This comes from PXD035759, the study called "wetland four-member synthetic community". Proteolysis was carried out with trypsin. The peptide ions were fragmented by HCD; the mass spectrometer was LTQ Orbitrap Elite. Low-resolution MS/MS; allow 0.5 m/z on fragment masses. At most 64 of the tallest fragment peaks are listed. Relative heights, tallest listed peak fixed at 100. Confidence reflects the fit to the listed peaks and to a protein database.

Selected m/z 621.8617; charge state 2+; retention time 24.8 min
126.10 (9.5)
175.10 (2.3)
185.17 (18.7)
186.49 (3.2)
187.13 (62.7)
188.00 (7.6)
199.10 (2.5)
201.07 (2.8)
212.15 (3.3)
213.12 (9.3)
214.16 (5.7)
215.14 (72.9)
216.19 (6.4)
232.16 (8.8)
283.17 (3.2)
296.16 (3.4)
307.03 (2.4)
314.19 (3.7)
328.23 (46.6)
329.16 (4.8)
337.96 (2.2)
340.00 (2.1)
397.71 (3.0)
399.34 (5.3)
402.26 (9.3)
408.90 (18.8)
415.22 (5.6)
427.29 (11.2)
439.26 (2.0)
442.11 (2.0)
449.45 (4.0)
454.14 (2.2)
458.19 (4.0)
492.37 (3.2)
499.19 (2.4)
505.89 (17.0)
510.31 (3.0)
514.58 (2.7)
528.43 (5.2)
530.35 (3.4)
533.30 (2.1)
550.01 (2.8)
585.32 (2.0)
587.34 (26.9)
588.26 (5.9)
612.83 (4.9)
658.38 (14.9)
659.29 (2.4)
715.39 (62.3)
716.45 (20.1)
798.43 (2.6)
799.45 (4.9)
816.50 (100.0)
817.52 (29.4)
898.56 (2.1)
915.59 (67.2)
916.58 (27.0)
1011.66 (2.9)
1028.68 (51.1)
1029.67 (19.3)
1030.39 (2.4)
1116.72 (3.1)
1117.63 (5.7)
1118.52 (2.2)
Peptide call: TIIVTGAGQGIGR - confident, 99%
Modifications: none; Calculated mass: 1241.7092 Da; Intensity explained: 83%; Protein: Short-chain dehydrogenase/reductase SDR (Ccel_1173, B8I030); Protein positions: 8-20; Precursor neutral mass: 1241.709 Da
Annotated peaks: 175.10 [y1], 232.16 [y2], 402.26 [y4], 530.35 [y5], 587.34 [y6], 658.38 [y7], 715.39 [y8], 816.50 [y9], 408.90 [y9++], 915.59 [y10], 1028.68 [y11], 215.14 [b2], 328.23 [b3], 427.29 [b4], 528.43 [b5], 585.32 [b6], 898.56 [b10], 798.43 [y9-H2O], 799.45 [y9-NH3], 505.89 [y11-H2O++], 510.31 [b5-H2O], 187.13 [a2], 399.34 [a4], 612.83 [precursor-H2O++], 588.26 [y6 isotope], 659.29 [y7 isotope], 716.45 [y8 isotope], 817.52 [y9 isotope], 916.58 [y10 isotope], 1029.67 [y11 isotope]